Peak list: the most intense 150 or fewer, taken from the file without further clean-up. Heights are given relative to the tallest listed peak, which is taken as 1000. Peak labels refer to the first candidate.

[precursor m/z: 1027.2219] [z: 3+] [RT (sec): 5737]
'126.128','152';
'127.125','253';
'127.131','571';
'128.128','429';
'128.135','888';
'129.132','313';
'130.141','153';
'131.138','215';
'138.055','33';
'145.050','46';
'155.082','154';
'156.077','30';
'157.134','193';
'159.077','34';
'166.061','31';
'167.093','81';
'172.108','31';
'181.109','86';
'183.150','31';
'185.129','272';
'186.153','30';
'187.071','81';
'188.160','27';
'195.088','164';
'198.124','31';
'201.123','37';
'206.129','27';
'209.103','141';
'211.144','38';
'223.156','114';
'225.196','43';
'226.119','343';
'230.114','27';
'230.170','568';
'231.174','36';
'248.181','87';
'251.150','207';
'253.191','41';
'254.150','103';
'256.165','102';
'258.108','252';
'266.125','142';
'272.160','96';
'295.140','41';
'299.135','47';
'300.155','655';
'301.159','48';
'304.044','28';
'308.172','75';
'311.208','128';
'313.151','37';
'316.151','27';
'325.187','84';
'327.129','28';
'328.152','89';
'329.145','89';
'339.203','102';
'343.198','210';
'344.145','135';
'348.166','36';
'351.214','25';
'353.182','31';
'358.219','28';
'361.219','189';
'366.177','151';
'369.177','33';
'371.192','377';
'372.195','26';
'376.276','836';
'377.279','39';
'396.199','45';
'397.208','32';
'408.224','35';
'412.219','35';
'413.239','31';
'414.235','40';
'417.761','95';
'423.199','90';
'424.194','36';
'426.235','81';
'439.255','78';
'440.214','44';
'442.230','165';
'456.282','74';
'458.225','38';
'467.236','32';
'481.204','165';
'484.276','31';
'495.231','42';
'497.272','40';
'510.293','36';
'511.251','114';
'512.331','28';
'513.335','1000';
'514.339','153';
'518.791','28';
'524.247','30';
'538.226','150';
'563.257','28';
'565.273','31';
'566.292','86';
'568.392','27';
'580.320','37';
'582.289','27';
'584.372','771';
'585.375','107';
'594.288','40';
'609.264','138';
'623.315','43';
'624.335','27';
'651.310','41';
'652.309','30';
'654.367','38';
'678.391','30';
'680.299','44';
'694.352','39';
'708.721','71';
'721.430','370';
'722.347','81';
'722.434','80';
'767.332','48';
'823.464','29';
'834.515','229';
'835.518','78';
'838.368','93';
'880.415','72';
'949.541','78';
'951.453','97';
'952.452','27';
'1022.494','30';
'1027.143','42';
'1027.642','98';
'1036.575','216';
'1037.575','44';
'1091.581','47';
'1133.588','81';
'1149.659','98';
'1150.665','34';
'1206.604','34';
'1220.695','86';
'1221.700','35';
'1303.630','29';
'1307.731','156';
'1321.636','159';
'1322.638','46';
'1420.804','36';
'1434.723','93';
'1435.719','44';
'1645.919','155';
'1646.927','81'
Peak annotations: {"126.128": "tag reporter", "127.125": "tag reporter", "127.131": "tag reporter", "128.128": "tag reporter", "128.135": "tag reporter", "129.132": "tag reporter", "130.141": "tag reporter", "131.138": "tag reporter", "155.082": "int(PG)", "157.134": "a2", "159.077": "int(AS)", "167.093": "int(GH-CO)", "181.109": "int(HA-CO)", "183.150": "int(LP-CO)", "185.129": "b2", "187.071": "int(AD)", "195.088": "int(GH)", "201.123": "int(LS)", "209.103": "int(HA)", "211.144": "int(LP)", "223.156": "int(HL-CO)", "226.119": "int(PGA)", "230.114": "int(ASA)", "230.170": "whole tag", "231.174": "whole tag isotope", "251.150": "int(HL)", "256.165": "int(ALA)", "258.108": "int(ADA)", "266.125": "int(AGH)", "272.160": "a3", "300.155": "b3", "301.159": "b3 isotope", "308.172": "int(GHL)", "316.151": "int(LSD)", "339.203": "int(LPGA)", "343.198": "a4", "344.145": "int(LDD)", "353.182": "b4-H2O", "361.219": "y4^2+", "366.177": "int(HLD)", "371.192": "b4", "372.195": "b4 isotope", "376.276": "y1", "377.279": "y1 isotope", "417.761": "y5^2+", "423.199": "int(GHLD)", "426.235": "int(PGALS)", "456.282": "a5", "481.204": "int(HLDD)", "484.276": "b5", "497.272": "int(PGALSA)", "513.335": "y2", "514.339": "y2 isotope", "518.791": "y7^2+", "584.372": "y3", "585.375": "y3 isotope", "624.335": "b7-H2O", "654.367": "y10^2+", "721.430": "y4", "722.434": "y4 isotope", "823.464": "y14^2+", "834.515": "y5", "835.518": "y5 isotope", "949.541": "y6", "1036.575": "y7", "1037.575": "y7 isotope", "1091.581": "b12", "1149.659": "y8", "1150.665": "y8 isotope", "1206.604": "b13", "1220.695": "y9", "1221.700": "y9 isotope", "1303.630": "b14-H2O", "1307.731": "y10", "1321.636": "b14", "1322.638": "b14 isotope", "1420.804": "y11", "1434.723": "b15", "1435.719": "b15 isotope", "1645.919": "y14", "1646.927": "y14 isotope"}
Best hit: IADALASAAGHLDDLPGALSALSDLHAHK[+229.1629]
Assignment confidence: 99%
Calculated mass: 3078.6301 Da
Precursor error: +4.5 ppm
Bonds covered: 19 of 28
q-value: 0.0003
From protein: Alpha-globin (Hbat1, A8DUV1)
Taxon: Mus musculus
Measured neutral mass: 3078.644 Da
Order not fixed by the main ion series: I1-A2, A6-L12, P16-A18

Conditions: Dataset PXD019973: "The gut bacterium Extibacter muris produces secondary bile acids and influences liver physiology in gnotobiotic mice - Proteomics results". In terms of species, the sample is from Mus musculus. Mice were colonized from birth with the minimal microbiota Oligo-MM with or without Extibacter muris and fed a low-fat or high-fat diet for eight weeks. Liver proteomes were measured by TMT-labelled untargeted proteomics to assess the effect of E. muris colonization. Proteolysis: trypsin. Data were collected on Q Exactive HF.